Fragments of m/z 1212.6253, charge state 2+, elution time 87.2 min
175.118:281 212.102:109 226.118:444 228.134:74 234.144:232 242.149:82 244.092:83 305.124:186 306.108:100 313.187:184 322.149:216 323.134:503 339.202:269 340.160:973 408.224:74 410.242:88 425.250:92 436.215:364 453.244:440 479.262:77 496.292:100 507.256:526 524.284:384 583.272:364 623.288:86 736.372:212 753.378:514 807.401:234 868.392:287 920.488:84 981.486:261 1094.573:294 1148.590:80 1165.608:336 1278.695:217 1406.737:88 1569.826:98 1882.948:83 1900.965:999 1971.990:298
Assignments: [(212.102, "b2"), (226.118, "internal PQ"), (234.144, "y2"), (242.149, "internal QL"), (313.187, "internal QLA"), (322.149, "b3-H2O"), (323.134, "b3-NH3"), (339.202, "internal PQL"), (340.160, "b3"), (410.242, "internal PQLA"), (425.250, "a4"), (436.215, "b4-NH3"), (453.244, "b4"), (507.256, "b5-NH3"), (524.284, "b5"), (583.272, "y5"), (753.378, "y7"), (868.392, "y8"), (981.486, "y9"), (1094.573, "y10"), (1148.590, "y11-NH3"), (1165.608, "y11"), (1278.695, "y12"), (1406.737, "y13"), (1569.826, "y14"), (1882.948, "y17-H2O"), (1900.965, "y17"), (1971.990, "y18")]
ID: NPQLAPSFYQLALLDGLSFDSK (prob. 0.99)
Modifications: none; Chemical formula: C112H170N26O34; Calculated monoisotopic mass: 2423.2373 Da; Mass error: -0.5 ppm; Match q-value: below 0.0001

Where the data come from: In terms of species, the sample is from Phaeodactylum tricornutum. The sample: material: cells. The proteins underwent trypsin digestion. Run on Q Exactive Plus.